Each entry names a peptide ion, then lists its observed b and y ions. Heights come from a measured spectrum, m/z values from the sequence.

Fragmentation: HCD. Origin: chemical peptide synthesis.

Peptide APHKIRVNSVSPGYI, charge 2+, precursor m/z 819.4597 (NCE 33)
169.097	7	b2
295.165	42	y2
306.156	22	b3
352.187	11	y3
449.239	100	y4
502.293	12	b9^2
536.271	29	y5
595.344	16	b11^2
672.381	16	b13^2
703.436	9	b6
735.415	25	y13^2
753.912	27	b14^2
916.548	10	b8
1003.580	18	b9
1102.648	27	b10
1189.680	59	b11
1204.668	25	y11
1332.763	22	y12
1343.754	16	b13
1469.822	15	y13

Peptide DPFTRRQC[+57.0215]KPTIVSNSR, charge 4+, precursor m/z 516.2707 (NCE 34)
175.119	13	y1
188.601	1	y3^2
213.087	2	b2
232.117	2	y4^2
262.151	5	y2
281.651	6	y5^2
301.159	1	b7^3
338.193	1	y6^2
360.155	1	b3
376.194	15	y3
387.206	1	b6^2
397.201	1	b9^3
429.552	1	b10^3
437.243	2	y8^2
451.236	2	b7^2
463.226	100	y4
463.235	100	b11^3
500.930	2	b12^3
531.251	1	b8^2
533.952	1	b13^3
534.627	1	y13^3
562.294	53	y5
562.963	1	b14^3
568.309	1	y14^3
581.306	1	y10^2
595.298	7	b9^2
617.332	3	y15^3
675.378	6	y6
694.349	10	b11^2
750.891	6	b12^2
776.426	2	y7
800.425	1	b13^2
873.479	1	y8

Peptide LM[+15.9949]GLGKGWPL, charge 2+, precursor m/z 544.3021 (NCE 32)
132.102	12	y1
229.155	100	y2
261.127	16	b2
318.148	13	b3
415.234	5	y3
430.228	3	b8^2
431.232	3	b4
478.755	3	b9^2
488.254	2	b5
600.350	14	y5
616.349	4	b6
657.372	16	y6
673.370	5	b7
770.456	3	y7
827.477	33	y8
859.449	19	b8
974.513	6	y9

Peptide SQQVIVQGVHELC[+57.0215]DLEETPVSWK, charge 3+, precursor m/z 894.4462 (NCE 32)
147.113	19	y1
216.098	100	b2
333.192	31	y2
344.156	93	b3
420.224	53	y3
443.225	47	b4
556.309	17	b5
616.345	72	y5
717.393	17	y6
846.436	36	y7
871.906	19	y14^2
949.951	18	y16^2
975.478	24	y8
1063.515	36	y18^2
1088.562	23	y9
1120.057	35	y19^2
1169.591	27	y20^2
1203.589	15	y10
1233.620	16	y21^2
1363.620	17	y11
1476.704	18	y12

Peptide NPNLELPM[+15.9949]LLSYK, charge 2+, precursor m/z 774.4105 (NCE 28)
147.113	5	y1
212.103	43	b2
310.176	8	y2
326.146	18	b3
397.208	25	y3
434.236	5	y7^2
439.230	26	b4
490.778	2	y8^2
510.292	7	y4
568.273	23	b5
611.841	2	y10^2
623.376	5	y5
668.863	2	y11^2
681.357	20	b6
717.389	45	y12^2
770.412	2	y6
867.464	100	y7
925.445	3	b8
980.549	41	y8
1038.529	2	b9
1109.591	57	y9
1151.613	3	b10
1222.675	30	y10
1238.645	1	b11
1336.718	10	y11

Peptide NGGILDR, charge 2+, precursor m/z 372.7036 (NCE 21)
172.072	29	b2
175.119	10	y1
229.093	30	b3
258.661	6	y4^2
287.171	1	y5^2
290.146	23	y2
315.682	2	y6^2
342.177	7	b4
403.230	100	y3
455.261	1	b5
516.314	23	y4
573.336	39	y5
630.357	36	y6

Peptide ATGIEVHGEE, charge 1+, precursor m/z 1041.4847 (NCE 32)
148.060	3	y1
173.092	2	b2
230.114	2	b3
343.198	8	b4
471.183	100	y4
472.240	18	b5
570.252	19	y5
571.309	9	b6
699.294	8	y6
708.367	25	b7
765.389	11	b8
812.378	2	y7
869.400	4	y8
894.432	10	b9

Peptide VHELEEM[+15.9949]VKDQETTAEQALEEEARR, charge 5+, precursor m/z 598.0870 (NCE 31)
175.119	25	y1
201.632	5	y3^2
237.135	56	b2
240.134	5	b4^2
266.154	5	y4^2
330.675	8	y5^2
331.220	4	y2
366.177	26	b3
395.196	16	y6^2
402.257	5	y3
442.695	3	b7^2
451.738	38	y7^2
468.236	4	y12^3
479.261	14	b4
487.257	70	y8^2
495.229	3	b12^3
556.276	6	b9^2
608.304	19	b5
613.790	6	b10^2
615.807	100	y10^2
651.326	100	y11^2
660.342	6	y5
677.819	15	b11^2
701.850	83	y12^2
733.348	3	b19^3
737.346	17	b6
742.340	18	b12^2
752.374	31	y13^2
789.385	4	y6
792.864	4	b13^2
816.895	4	y14^2
884.382	10	b7
902.469	2	y7
938.438	4	y16^2
983.450	14	b8

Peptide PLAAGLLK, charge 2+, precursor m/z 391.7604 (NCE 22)
147.113	15	y1
211.144	33	b2
260.197	5	y2
282.181	8	b3
353.218	4	b4
410.240	3	b5
430.302	3	y4
501.340	10	y5
523.324	8	b6
572.377	100	y6
636.408	2	b7
685.461	46	y7

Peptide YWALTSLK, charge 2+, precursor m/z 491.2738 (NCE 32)
147.113	10	y1
260.197	12	y2
347.229	16	y3
350.150	25	b2
409.742	1	y7^2
421.187	5	b3
448.277	21	y4
561.361	19	y5
632.398	100	y6
818.477	24	y7

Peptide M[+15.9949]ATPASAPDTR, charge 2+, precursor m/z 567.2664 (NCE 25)
175.119	1	y1
219.080	51	b2
276.167	5	y2
320.127	32	b3
407.706	15	y8^2
458.230	15	y9^2
488.246	8	y4
559.283	5	y5
575.249	1	b6
646.315	8	y6
717.353	3	y7
814.405	100	y8
915.453	11	y9
986.490	1	y10

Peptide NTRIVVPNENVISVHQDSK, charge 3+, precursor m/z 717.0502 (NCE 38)
147.113	4	y1
216.098	2	b2
234.145	16	y2
292.679	1	b5^2
307.648	1	y5^2
349.172	3	y3
372.199	6	b3
390.740	3	b7^2
400.698	2	y7^2
477.230	13	y4
485.283	9	b4
512.283	5	b9^2
569.304	2	b10^2
584.352	28	b5
614.289	29	y5
618.838	4	b11^2
683.420	100	b6
713.358	8	y6
800.390	30	y7
894.516	19	b8
913.474	26	y8
1012.542	3	y9
1023.558	14	b9
1126.585	2	y10
1137.601	17	b10

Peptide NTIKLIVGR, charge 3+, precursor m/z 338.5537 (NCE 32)
166.108	3	y3^2
175.119	39	y1
216.098	7	b2
232.140	60	y2
329.182	2	b3
331.209	100	y3
343.240	6	y6^2
444.293	36	y4
557.377	45	y5
570.361	7	b5
685.472	17	y6